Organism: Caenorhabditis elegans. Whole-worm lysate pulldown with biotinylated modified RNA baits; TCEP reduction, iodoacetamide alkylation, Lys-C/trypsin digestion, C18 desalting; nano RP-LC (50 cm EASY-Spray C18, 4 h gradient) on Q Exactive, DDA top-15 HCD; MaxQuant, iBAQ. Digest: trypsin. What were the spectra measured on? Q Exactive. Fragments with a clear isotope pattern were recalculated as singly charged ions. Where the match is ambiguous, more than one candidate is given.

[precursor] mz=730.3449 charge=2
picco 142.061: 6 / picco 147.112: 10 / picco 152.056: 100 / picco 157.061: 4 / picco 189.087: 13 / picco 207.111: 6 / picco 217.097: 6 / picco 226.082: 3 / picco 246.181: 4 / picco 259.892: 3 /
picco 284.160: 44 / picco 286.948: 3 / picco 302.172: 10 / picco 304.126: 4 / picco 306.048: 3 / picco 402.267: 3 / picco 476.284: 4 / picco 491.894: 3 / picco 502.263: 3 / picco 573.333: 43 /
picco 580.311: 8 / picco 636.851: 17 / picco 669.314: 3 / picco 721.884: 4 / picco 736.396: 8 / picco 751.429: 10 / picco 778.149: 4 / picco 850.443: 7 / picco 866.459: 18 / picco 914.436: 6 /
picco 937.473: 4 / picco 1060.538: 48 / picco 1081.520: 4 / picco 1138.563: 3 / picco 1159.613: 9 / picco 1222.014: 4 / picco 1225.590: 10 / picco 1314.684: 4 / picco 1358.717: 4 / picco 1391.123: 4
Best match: FSSGGSSNYPTLSR, probability 0.99
Modifications: none | Precursor error: +0.9 ppm | Share of listed intensity explained: 34% | Cleavages seen: 8 of 13 | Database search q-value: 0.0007 | Source protein: AT-rich interactive domain-containing protein arid-1 (arid-1, A0A0K3AXH1) | Residues: 1219-1232 | Protein's organism: Caenorhabditis elegans
Fragment assignments:
picco 142.061: 6 = unassigned / picco 147.112: 10 = unassigned / picco 152.056: 100 = unassigned / picco 157.061: 4 = unassigned / picco 189.087: 13 = unassigned / picco 207.111: 6 = a2 / picco 217.097: 6 = b2-H2O / picco 226.082: 3 = unassigned / picco 246.181: 4 = unassigned / picco 259.892: 3 = unassigned /
picco 284.160: 44 = int. TLS-H2O / picco 286.948: 3 = unassigned / picco 302.172: 10 = int. TLS / picco 304.126: 4 = b3-H2O / picco 306.048: 3 = unassigned / picco 402.267: 3 = unassigned / picco 476.284: 4 = y4 / picco 491.894: 3 = unassigned / picco 502.263: 3 = unassigned / picco 573.333: 43 = y5 /
picco 580.311: 8 = unassigned / picco 636.851: 17 = unassigned / picco 669.314: 3 = unassigned / picco 721.884: 4 = unassigned / picco 736.396: 8 = y6 / picco 751.429: 10 = unassigned / picco 778.149: 4 = unassigned / picco 850.443: 7 = y7 / picco 866.459: 18 = unassigned / picco 914.436: 6 = unassigned /
picco 937.473: 4 = y8 / picco 1060.538: 48 = unassigned / picco 1081.520: 4 = y10 / picco 1138.563: 3 = y11 / picco 1159.613: 9 = unassigned / picco 1222.014: 4 = unassigned / picco 1225.590: 10 = y12 / picco 1314.684: 4 = unassigned / picco 1358.717: 4 = unassigned / picco 1391.123: 4 = unassigned